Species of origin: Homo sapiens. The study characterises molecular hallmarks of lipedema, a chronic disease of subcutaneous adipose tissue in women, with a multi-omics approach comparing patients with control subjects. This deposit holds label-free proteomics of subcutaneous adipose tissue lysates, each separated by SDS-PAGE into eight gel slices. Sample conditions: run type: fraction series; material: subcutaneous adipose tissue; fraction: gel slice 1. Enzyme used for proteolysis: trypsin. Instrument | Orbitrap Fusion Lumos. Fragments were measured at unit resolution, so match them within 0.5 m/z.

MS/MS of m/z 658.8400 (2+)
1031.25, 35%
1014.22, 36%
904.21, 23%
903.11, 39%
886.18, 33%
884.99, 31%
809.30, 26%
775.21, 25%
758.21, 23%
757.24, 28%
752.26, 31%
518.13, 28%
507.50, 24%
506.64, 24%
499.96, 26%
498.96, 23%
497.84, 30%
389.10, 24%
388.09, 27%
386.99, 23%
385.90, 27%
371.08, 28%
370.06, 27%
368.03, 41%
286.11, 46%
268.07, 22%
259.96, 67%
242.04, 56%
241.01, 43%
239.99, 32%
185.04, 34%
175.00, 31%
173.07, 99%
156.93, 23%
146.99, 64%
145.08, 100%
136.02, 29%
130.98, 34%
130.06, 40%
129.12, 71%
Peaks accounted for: 146.99 [y1], 259.96 [y2], 518.13 [y4], 775.21 [y6], 388.09 [y6^2+], 903.11 [y7], 1031.25 [y8], 173.07 [b2], 286.11 [b3], 242.04 [y2-H2O], 371.08 [y3-H2O], 757.24 [y6-H2O], 268.07 [b3-H2O], 145.08 [a2], 904.21 [y7 isotope]
Interpretation: TALQQQEEEIK
Match confidence: 0.99
Modified residues: none
Precursor error: +2.6 ppm
Matched intensity: 47%
Bond coverage: 7 of 10
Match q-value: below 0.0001
From protein: KN motif and ankyrin repeat domain-containing protein 4 (KANK4, Q5T7N3)
Location: 368-378
Neutral mass: 1315.665 Da
Order not shown by the fragments: T1-A2, Q6-E7